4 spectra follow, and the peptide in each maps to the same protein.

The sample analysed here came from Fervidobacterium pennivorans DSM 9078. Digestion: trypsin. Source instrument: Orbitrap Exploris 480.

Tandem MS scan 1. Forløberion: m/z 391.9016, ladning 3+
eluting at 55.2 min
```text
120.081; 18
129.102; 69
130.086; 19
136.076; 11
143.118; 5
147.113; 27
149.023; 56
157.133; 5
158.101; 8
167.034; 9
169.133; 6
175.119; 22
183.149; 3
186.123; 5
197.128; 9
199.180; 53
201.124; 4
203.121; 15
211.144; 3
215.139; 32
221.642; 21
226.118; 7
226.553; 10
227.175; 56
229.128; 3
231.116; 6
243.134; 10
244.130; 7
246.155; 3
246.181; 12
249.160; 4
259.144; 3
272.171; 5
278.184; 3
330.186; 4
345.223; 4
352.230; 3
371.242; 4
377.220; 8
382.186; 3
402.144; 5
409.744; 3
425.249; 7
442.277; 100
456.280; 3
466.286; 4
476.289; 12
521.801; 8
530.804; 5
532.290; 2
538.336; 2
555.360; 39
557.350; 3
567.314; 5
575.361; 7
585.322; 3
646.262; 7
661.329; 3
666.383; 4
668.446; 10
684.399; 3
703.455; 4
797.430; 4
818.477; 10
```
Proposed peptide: IELDKVVMVK
Chance of being right: 0.99
Fragment annotation: {"147.113": "y1", "246.181": "y2", "377.220": "y3", "476.289": "y4", "575.361": "y5", "703.455": "y6", "352.230": "y6^2+", "818.477": "y7", "409.744": "y7^2+", "466.286": "y8^2+", "530.804": "y9^2+", "243.134": "b2", "129.102": "y1-H2O", "130.086": "y1-NH3", "521.801": "y9-H2O^2+", "215.139": "a2", "330.186": "internal VVM", "456.280": "internal LDKV"}

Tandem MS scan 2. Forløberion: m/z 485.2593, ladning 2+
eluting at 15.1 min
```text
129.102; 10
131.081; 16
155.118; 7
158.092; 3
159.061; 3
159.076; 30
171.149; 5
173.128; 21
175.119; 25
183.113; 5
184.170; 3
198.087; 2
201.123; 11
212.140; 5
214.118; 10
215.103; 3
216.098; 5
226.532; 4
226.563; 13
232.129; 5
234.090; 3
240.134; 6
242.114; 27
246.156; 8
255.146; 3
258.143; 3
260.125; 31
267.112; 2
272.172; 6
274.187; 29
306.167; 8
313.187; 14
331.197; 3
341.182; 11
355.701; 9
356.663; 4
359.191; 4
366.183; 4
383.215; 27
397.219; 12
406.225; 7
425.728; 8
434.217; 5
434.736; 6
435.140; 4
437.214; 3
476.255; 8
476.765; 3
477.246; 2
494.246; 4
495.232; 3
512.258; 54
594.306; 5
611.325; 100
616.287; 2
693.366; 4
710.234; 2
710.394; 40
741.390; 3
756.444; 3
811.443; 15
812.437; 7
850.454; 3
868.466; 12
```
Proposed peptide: TGTVVEHAR
Chance of being right: 0.99
Fragment annotation: {"175.119": "y1", "246.156": "y2", "383.215": "y3", "512.258": "y4", "611.325": "y5", "306.167": "y5^2+", "710.394": "y6", "355.701": "y6^2+", "811.443": "y7", "406.225": "y7^2+", "868.466": "y8", "434.736": "y8^2+", "159.076": "b2", "260.125": "b3", "359.191": "b4", "158.092": "y1-NH3", "494.246": "y4-H2O", "495.232": "y4-NH3", "693.366": "y6-NH3", "397.219": "y7-H2O^2+", "850.454": "y8-H2O", "425.728": "y8-H2O^2+", "242.114": "b3-H2O", "341.182": "b4-H2O", "131.081": "a2", "232.129": "a3", "331.197": "a4", "476.255": "p-H2O^2+", "173.128": "internal TV-CO", "183.113": "internal TV-H2O", "201.123": "internal TV", "240.134": "internal GTV-H2O", "258.143": "internal GTV", "437.214": "internal VEHA"}

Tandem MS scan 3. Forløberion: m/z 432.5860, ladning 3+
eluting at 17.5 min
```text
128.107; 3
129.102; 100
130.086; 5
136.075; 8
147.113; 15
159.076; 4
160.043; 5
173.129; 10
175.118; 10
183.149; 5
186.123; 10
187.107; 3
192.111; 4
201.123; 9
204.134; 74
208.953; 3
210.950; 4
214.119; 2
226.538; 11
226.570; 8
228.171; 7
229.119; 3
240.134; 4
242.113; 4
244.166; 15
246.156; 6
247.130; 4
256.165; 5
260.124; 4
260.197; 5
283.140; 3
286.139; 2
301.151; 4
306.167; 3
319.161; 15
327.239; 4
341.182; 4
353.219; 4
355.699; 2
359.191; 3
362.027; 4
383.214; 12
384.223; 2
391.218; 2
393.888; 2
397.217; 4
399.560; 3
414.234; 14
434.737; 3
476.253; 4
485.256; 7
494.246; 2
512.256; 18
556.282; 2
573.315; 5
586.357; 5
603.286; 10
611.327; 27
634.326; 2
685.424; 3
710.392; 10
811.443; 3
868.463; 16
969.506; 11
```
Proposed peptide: VKVTGTVVEHAR
Chance of being right: 0.99
Fragment annotation: {"175.118": "y1", "246.156": "y2", "383.214": "y3", "192.111": "y3^2+", "512.256": "y4", "611.327": "y5", "306.167": "y5^2+", "710.392": "y6", "355.699": "y6^2+", "811.443": "y7", "868.463": "y8", "434.737": "y8^2+", "969.506": "y9", "485.256": "y9^2+", "399.560": "y11^3+", "228.171": "b2", "327.239": "b3", "586.357": "b6", "685.424": "b7", "494.246": "y4-H2O", "397.217": "y7-H2O^2+", "476.253": "y9-H2O^2+", "242.113": "internal TGT-H2O", "260.124": "internal TGT", "359.191": "internal VTGT"}

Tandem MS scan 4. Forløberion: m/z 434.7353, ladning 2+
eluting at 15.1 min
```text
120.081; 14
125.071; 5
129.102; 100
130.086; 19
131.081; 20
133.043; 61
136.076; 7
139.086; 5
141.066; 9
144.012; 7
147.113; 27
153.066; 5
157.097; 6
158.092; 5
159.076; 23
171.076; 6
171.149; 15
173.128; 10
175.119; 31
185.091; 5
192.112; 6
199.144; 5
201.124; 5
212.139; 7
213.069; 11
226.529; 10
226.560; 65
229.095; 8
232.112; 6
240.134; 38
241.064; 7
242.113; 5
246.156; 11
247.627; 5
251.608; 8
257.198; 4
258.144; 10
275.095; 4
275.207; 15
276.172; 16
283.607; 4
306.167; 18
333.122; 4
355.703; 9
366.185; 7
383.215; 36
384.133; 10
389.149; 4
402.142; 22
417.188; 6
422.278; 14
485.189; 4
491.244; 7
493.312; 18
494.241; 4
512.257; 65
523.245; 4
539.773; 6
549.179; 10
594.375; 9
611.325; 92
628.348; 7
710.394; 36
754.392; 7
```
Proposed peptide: GTVVEHAR
Chance of being right: 0.99
Fragment annotation: {"175.119": "y1", "246.156": "y2", "383.215": "y3", "512.257": "y4", "611.325": "y5", "306.167": "y5^2+", "710.394": "y6", "355.703": "y6^2+", "159.076": "b2", "258.144": "b3", "158.092": "y1-NH3", "366.185": "y3-NH3", "247.627": "y4-H2O^2+", "141.066": "b2-H2O", "240.134": "b3-H2O", "131.081": "a2", "171.149": "internal VV-CO", "173.128": "internal TV-CO", "199.144": "internal VV", "201.124": "internal TV"}

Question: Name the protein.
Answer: Large ribosomal subunit protein bL21 (rplU, H9U9R0).

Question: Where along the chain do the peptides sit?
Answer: IELDKVVMVK (33-42), VKVTGTVVEHAR (58-69), TGTVVEHAR (61-69), GTVVEHAR (62-69).

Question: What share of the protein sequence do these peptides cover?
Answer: Sequence coverage is 21% (22 of 105 residues).